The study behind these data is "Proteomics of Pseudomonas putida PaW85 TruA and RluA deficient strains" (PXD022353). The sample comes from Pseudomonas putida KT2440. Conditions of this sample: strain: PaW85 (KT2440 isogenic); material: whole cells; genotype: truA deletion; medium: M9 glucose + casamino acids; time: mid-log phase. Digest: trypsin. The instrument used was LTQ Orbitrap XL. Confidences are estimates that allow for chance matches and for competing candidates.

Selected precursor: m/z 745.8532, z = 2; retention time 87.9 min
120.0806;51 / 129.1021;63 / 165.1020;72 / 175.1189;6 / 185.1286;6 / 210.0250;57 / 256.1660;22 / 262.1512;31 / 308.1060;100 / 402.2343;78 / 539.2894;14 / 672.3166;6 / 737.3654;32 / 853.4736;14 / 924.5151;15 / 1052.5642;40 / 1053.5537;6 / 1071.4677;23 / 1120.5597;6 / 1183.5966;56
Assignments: [(402.2343, "y4"), (539.2894, "y5"), (853.4736, "y7"), (924.5151, "y8"), (1052.5642, "y10"), (1183.5966, "y11"), (672.3166, "y12²⁺"), (308.1060, "b2"), (129.1021, "y1-H2O"), (1071.4677, "b9-H2O"), (120.0806, "F immonium")]
Peptide call: FC(cam)MGAAWKHPSAK
Conf.: 99%
Other candidates: n/a
Theoretical neutral mass: 1489.6959 Da
Precursor mass error: -2.7 ppm
Bond coverage: 7 of 12
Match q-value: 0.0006
Precursor neutral mass: 1489.692 Da
Residues the ladder does not order: G4-A5, W7-K8, P10-K13